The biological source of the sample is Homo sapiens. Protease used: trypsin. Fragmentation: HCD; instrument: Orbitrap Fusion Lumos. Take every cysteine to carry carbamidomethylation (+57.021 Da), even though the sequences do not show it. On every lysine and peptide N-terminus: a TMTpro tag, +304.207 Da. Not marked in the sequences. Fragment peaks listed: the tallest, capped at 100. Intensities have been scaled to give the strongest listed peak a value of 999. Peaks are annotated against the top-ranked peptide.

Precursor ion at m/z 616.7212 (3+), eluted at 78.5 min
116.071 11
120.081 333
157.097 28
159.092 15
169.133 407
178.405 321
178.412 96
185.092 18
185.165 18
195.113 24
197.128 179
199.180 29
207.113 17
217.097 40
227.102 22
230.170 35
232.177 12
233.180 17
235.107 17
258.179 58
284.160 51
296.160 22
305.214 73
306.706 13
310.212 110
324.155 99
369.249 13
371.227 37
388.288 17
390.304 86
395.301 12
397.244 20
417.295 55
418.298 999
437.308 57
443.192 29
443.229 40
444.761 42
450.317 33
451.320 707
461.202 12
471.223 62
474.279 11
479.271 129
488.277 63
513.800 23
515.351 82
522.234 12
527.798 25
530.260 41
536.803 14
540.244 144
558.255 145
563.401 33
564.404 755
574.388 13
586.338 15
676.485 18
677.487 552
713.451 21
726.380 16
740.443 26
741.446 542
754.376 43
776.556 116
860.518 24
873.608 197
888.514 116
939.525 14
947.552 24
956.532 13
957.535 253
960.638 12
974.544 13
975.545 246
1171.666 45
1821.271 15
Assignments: 418.298 is b1+; 564.404 is y2+; 451.320 is y1+; 677.487 is y3+; 741.446 is b4+; 169.133 is int PV-CO; 120.081 is Imm-F; 957.535 is b6-H2O+; 975.545 is b6+; 873.608 is y5+; 197.128 is int PV; 558.255 is int PPEFS; 888.514 is b5+; 776.556 is y4+; 310.212 is int PVI; 324.155 is int PPE; 390.304 is a1+; 515.351 is b2+; 305.214 is cleaved tag; 471.223 is int PPEF; 437.308 is y5++; 284.160 is int SPV; 1171.666 is b8+; 217.097 is int FS-H2O; 157.097 is int SP-CO; 195.113 is int PP; 947.552 is a6+; 860.518 is a5+; 227.102 is int PE; 713.451 is a4+; 397.244 is int SPVI; 185.092 is int SP; 207.113 is int FS-CO; 235.107 is int FS; 461.202 is int PEFS; 960.638 is y6+
Best candidate: LPPEFSPVIIK
Conf.: high
Intensity explained: 80%
Backbone bonds with an ion: 9 of 10
Observed mass: 1847.142 Da
Order not shown by the fragments: P3-E4